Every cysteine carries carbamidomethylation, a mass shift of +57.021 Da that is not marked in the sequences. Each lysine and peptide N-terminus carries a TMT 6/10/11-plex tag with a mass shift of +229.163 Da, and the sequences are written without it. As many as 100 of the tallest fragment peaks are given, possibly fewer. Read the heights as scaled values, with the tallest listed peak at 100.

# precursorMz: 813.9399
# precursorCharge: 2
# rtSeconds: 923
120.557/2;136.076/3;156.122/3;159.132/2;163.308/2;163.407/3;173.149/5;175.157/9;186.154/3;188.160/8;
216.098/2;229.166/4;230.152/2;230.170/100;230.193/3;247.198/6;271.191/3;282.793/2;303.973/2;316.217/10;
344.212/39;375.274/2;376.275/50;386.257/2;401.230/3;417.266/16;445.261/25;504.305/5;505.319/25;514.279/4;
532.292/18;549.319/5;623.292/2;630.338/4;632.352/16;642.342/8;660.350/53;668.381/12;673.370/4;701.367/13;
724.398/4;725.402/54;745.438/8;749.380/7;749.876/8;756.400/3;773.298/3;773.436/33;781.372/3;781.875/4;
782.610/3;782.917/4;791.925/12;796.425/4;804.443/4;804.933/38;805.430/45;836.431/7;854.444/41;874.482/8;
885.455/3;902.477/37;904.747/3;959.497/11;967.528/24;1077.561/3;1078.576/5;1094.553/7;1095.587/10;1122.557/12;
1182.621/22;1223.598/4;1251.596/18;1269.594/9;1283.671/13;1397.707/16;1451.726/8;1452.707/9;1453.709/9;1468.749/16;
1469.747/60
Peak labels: 376.28 is y1 +K | 505.32 is y2 +E | 668.38 is y3 +Y | 725.40 is y4 +G | 854.44 is y5 +E | 967.53 is y6 +I | 1095.59 is y7 +Q | 1182.62 is y8 +S | 1283.67 is y9 +T | 642.34 is y9 2+ | 344.21 is b1 +N | 445.26 is b2 +T | 532.29 is b3 +S | 660.35 is b4 +Q | 773.44 is b5 +I | 902.48 is b6 +E | 959.50 is b7 +G | 1122.56 is b8 +Y | 1251.60 is b9 +E | 836.43 is y5-H2O | 514.28 is b3-H2O | 756.40 is b5-NH3 | 885.46 is b6-NH3 | 316.22 is a1 | 417.27 is a2 | 632.35 is a4 | 745.44 is a5 | 874.48 is a6 | 804.93 is p-H2O 2+ | 805.43 is p-NH3 2+ | 216.10 is SQ internal | 136.08 is immonium Y | 230.17 is whole tag
Top hit: NTSQIEGYEK
ID confidence: 99%
Competing matches: none close
Chemical formula: C65[13C]8H117N15[15N]2O24
Error: -0.9 ppm
Bonds covered: 9 of 9
Source protein: Serine/threonine-protein kinase MRCK beta (CDC42BPB, A0A8V0YK18)
Residues: 437-446
Organism: Gallus gallus
Neutral mass: 1625.865 Da

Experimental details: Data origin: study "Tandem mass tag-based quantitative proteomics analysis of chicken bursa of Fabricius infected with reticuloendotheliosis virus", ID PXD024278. This sample is of Gallus gallus origin. Sample details: strain: specific-pathogen-free chicken; material: bursa of Fabricius; fraction: 5. Proteins were digested with trypsin. Run on Q Exactive Plus, fragmented with HCD.